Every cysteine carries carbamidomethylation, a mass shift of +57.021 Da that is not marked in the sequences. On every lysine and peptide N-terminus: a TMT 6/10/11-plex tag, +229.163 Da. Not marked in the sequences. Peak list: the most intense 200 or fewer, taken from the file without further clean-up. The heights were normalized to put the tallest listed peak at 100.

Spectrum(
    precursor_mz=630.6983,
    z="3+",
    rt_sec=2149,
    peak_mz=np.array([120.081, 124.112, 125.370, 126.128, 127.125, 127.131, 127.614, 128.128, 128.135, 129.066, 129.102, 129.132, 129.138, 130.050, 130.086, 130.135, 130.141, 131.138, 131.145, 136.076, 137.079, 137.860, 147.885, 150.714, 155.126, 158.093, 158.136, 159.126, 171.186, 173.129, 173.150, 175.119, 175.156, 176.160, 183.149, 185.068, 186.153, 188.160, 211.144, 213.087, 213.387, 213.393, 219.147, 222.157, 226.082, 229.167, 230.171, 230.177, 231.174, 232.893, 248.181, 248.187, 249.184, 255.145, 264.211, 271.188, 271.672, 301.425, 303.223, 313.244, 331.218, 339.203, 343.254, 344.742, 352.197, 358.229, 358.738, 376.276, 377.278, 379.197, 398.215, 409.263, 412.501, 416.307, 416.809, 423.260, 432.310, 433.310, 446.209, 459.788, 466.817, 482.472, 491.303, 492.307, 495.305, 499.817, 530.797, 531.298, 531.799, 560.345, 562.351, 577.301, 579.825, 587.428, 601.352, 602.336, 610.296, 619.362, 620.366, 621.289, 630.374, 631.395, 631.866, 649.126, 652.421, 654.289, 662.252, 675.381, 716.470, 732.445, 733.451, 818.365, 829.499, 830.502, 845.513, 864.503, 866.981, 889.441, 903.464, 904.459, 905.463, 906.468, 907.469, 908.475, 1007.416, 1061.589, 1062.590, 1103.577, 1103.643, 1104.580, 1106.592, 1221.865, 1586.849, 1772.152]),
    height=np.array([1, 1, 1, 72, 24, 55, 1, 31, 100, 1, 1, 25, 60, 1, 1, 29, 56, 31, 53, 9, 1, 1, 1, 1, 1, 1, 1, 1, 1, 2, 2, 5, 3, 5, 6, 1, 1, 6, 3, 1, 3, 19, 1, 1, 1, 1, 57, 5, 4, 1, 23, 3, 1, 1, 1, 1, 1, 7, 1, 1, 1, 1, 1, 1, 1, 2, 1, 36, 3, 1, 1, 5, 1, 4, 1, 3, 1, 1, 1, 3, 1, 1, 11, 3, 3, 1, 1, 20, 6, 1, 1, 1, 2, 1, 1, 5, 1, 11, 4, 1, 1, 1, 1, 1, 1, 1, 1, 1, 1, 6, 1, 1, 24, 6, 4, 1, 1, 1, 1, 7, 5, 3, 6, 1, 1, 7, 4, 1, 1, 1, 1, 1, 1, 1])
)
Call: KEETDPLQDK - 0.99
Modifications: only the fixed ones; Elemental formula: C74[13C]12H143N16[15N]3O27; Calculated monoisotopic mass: 1889.0714 Da; Error: +0.9 ppm; Explained intensity: 78%; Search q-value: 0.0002; Source protein: Protein FAM210A (Fam210a, Q8BGY7); Location: 110-119; Measured neutral mass: 1889.073 Da; Residues the ladder does not order: T4-D5
Labelled peaks:
m/z 128.135: reporter
m/z 126.128: reporter
m/z 129.138: reporter
m/z 230.171: intact tag
m/z 130.141: reporter
m/z 127.131: reporter
m/z 131.145: reporter
m/z 376.276: y1
m/z 128.128: reporter
m/z 131.138: reporter
m/z 130.135: reporter
m/z 129.132: reporter
m/z 829.499: y5
m/z 127.125: reporter
m/z 531.298: b5++
m/z 619.362: y3
m/z 491.303: y2
m/z 1061.589: b5
m/z 830.502: y5 iso1
m/z 531.799: b5++ iso1
m/z 732.445: y4
m/z 602.336: y3-NH3
m/z 845.513: b3
m/z 1062.590: b5 iso1
m/z 620.366: y3 iso1
m/z 231.174: intact tag iso1
m/z 492.307: y2 iso1
m/z 377.278: y1 iso1
m/z 423.260: b3++
m/z 579.825: b6++
m/z 601.352: y3-H2O
m/z 358.738: b2++
m/z 716.470: b2
m/z 587.428: b1
m/z 733.451: y4 iso1
m/z 339.203: int PLQ

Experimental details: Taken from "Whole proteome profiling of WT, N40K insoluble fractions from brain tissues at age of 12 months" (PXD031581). The sample was prepared from Mus musculus. Sample details: run type: fraction series; material: hippocampus; time: 12 months of age; extract: RIPA-insoluble fraction (8 M urea, 2% SDS); tmt mix: wild type and N40K transgenic; fraction: 33. Digested with trypsin. Measured on Q Exactive HF (HCD).